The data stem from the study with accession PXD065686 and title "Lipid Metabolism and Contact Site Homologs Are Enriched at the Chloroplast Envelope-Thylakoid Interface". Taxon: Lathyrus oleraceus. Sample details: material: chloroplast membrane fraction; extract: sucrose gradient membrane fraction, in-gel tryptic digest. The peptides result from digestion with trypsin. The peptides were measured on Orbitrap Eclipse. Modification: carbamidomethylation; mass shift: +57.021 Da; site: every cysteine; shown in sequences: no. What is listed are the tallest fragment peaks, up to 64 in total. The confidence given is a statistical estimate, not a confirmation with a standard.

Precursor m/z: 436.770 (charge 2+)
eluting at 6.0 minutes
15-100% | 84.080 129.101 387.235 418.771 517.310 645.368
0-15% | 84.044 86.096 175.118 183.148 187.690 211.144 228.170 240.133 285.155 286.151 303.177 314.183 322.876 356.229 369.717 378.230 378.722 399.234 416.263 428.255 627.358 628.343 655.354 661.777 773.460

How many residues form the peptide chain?
A total of 7 residues.

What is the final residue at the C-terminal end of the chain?
R = arginine.

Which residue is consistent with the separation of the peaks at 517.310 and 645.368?
The spacing of 128.058 matches glutamine (Q), whose residue mass is 128.059.

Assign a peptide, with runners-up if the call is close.
VKQTLQR 99%

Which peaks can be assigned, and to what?
84.044 → immonium Q-NH3
84.080 → immonium K-NH3
86.096 → immonium L/I
175.118 → y1
211.144 → b2-NH3
228.170 → b2
286.151 → y2-NH3
303.177 → y2
314.183 → y5-H2O²⁺
356.229 → b3
378.230 → y6-H2O²⁺
378.722 → y6-NH3²⁺
387.235 → y6²⁺
399.234 → y3-NH3
416.263 → y3
428.255 → p-NH3²⁺
517.310 → y4
627.358 → y5-H2O
628.343 → y5-NH3
645.368 → y5
773.460 → y6

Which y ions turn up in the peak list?
y1, y2, y3, y4, y5 and y6.

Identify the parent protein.
ATP synthase subunit beta, chloroplastic (atpB, P05037, Pisum sativum), residues 391 to 397; it is shared, with other genes numbering 3.

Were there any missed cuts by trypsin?
Cleavage did not occur after K2; the total is 1.

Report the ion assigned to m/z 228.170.
At m/z 228.170: b2, corresponding to the first 2 residues (VK), charge 1+.